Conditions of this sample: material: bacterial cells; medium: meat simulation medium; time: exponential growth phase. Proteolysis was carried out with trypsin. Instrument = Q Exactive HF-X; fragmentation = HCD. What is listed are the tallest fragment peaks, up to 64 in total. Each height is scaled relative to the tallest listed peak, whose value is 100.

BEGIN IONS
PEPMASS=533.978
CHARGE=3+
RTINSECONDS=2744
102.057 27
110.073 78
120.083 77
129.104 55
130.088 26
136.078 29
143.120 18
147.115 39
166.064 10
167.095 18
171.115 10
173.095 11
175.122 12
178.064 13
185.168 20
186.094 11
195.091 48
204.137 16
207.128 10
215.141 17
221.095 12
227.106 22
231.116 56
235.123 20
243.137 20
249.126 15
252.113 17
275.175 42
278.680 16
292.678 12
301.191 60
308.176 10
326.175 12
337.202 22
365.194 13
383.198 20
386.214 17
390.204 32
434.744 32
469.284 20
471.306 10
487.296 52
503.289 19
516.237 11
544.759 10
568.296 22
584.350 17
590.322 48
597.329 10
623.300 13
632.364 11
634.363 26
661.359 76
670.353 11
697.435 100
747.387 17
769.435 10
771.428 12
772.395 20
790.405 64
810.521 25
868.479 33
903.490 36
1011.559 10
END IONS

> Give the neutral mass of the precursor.
1598.912 Da. Working: subtract the proton mass 1.00728 from the m/z, then multiply by 3.

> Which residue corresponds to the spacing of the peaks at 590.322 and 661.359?
The spacing comes out at 71.037. That corresponds to alanine (A), residue mass 71.037.

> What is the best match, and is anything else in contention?
KAISSPLLEASIDGAK
Conf.: 0.99

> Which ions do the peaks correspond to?
147.115 = y1 +K; 275.175 = y3 +GA; 390.204 = y4 +D; 503.289 = y5 +I; 590.322 = y6 +S; 661.359 = y7 +A; 790.405 = y8 +E; 903.490 = y9 +L; 487.296 = b5; 584.350 = b6 +P; 292.678 = b6++; 697.435 = b7 +L; 810.521 = b8 +L; 129.104 = y1-H2O; 130.088 = y1-NH3; 772.395 = y8-H2O; 469.284 = b5-H2O; 102.057 = E immonium